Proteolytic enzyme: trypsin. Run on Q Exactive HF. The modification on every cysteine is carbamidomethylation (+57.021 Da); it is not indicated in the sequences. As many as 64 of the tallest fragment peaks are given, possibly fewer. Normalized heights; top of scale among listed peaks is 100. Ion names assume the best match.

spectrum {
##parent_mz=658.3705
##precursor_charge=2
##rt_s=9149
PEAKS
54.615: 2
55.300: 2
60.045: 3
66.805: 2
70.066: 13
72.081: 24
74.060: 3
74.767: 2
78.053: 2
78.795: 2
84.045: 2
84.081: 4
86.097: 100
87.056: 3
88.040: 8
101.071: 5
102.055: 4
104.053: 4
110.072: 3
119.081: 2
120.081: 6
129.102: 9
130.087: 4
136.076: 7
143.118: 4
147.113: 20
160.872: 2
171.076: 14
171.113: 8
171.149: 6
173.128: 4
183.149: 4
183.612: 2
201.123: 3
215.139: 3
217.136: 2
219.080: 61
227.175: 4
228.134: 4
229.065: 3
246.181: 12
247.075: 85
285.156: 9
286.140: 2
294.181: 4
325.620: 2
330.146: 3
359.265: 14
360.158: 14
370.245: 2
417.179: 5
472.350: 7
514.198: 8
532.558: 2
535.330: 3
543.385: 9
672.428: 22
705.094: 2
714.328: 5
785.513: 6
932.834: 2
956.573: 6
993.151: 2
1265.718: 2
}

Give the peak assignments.
mz,ion
147.113,y(1)
246.181,y(2)
359.265,y(3)
472.350,y(4)
543.385,y(5)
672.428,y(6)
785.513,y(7)
956.573,y(9)
535.330,y(10)^2
247.075,b(2)
360.158,b(3)
417.179,b(4)
129.102,y(1)-H2O
130.087,y(1)-NH3
229.065,b(2)-H2O
514.198,b(5)-NH3
88.040,a(1)
219.080,a(2)
143.118,int LG-CO
171.113,int LG
227.175,int LL
228.134,int NI
285.156,int LGN
72.081,V immonium
84.045,E-H2O immonium
84.081,K-NH3 immonium
86.097,L/I immonium
87.056,N immonium
102.055,E immonium
104.053,M immonium

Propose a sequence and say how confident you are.
1. DMLGNIEALLVK (99%)